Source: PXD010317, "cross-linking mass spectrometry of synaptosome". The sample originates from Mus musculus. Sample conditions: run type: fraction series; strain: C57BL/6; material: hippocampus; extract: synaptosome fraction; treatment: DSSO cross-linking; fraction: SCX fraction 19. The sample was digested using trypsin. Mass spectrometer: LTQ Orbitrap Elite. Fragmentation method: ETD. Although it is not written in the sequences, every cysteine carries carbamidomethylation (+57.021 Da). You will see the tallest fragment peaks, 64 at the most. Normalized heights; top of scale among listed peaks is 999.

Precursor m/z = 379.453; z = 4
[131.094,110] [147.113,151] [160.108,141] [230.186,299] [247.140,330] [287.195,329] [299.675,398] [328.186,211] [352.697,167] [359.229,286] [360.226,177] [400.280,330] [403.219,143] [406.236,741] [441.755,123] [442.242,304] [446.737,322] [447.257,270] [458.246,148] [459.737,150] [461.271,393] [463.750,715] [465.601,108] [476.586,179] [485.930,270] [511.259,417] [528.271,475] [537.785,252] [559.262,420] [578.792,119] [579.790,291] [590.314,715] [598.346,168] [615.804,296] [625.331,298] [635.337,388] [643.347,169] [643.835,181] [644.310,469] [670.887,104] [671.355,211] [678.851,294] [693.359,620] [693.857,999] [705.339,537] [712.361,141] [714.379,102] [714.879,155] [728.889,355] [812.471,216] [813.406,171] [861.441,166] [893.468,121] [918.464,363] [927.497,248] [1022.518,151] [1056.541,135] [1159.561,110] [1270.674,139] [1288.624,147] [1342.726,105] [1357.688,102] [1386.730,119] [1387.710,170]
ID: AASLTEDRGRDPVK 99%
Molecular formula: C62H107N21O23
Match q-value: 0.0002
Source protein: Eukaryotic translation initiation factor 4 gamma 1 (Eif4g1, Q6NZJ6)
Species: Mus musculus
Neutral mass: 1513.783 Da
Stretches of unproven order: D11-V13
Assigned peaks:
c13++ M+1	693.857
z7++	406.236
z8++	463.750
c6	590.314
c13++	693.359
c7	705.339
z9++	528.271
z5++	299.675
c5	461.271
z11++	635.337
c9	918.464
c3	247.140
z4	442.242
z12++	678.851
c10++	537.785
z8+H	927.497
z7+H	812.471
z6++	328.186
z13+++	476.586
c4	360.226
z5	598.346
c8	861.441
z13++ M+1	714.879
y1	147.113
c9++	459.737
c2	160.108
z11+H	1270.674
z9+H	1056.541
z10++	578.792
z1	131.094
z13++	714.379